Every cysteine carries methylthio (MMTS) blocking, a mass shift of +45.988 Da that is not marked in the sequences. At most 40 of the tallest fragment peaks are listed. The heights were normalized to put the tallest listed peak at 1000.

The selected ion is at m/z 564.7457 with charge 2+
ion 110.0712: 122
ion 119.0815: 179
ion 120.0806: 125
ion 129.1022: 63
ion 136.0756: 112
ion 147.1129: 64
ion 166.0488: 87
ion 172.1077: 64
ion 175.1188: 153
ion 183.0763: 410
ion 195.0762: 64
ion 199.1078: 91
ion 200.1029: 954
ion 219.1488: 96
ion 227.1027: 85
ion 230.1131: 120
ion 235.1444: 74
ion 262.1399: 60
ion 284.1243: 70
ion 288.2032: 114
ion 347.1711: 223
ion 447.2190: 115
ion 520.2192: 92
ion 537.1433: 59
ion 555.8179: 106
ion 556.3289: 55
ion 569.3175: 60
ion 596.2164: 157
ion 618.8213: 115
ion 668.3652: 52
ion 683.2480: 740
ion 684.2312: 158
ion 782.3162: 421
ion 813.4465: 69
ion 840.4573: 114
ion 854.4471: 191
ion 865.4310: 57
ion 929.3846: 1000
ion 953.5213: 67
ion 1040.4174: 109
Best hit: AQFVSCGQDK
Probability correct: 99%
Precursor mass error: +2.6 ppm | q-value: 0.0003 | Measured neutral mass: 1127.477 Da
Fragment matches:
ion 110.0712: 122 none
ion 119.0815: 179 none
ion 120.0806: 125 Imm-F
ion 129.1022: 63 y1-H2O
ion 136.0756: 112 none
ion 147.1129: 64 y1
ion 166.0488: 87 none
ion 172.1077: 64 a2
ion 175.1188: 153 none
ion 183.0763: 410 b2-NH3
ion 195.0762: 64 none
ion 199.1078: 91 none
ion 200.1029: 954 b2
ion 219.1488: 96 none
ion 227.1027: 85 none
ion 230.1131: 120 none
ion 235.1444: 74 none
ion 262.1399: 60 y2
ion 284.1243: 70 none
ion 288.2032: 114 none
ion 347.1711: 223 b3
ion 447.2190: 115 y4
ion 520.2192: 92 y9-H2O(2+)
ion 537.1433: 59 none
ion 555.8179: 106 none
ion 556.3289: 55 none
ion 569.3175: 60 none
ion 596.2164: 157 y5
ion 618.8213: 115 none
ion 668.3652: 52 none
ion 683.2480: 740 y6
ion 684.2312: 158 none
ion 782.3162: 421 y7
ion 813.4465: 69 none
ion 840.4573: 114 none
ion 854.4471: 191 none
ion 865.4310: 57 none
ion 929.3846: 1000 y8
ion 953.5213: 67 none
ion 1040.4174: 109 y9-NH3

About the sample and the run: Derived from Rattus norvegicus. Experimental condition: strain: BXH6 recombinant inbred; material: liver; genotype: Tuft1 nonsense mutant. The peptides come from proteins digested with trypsin. Spectra were recorded on Orbitrap Exploris 480 using HCD fragmentation.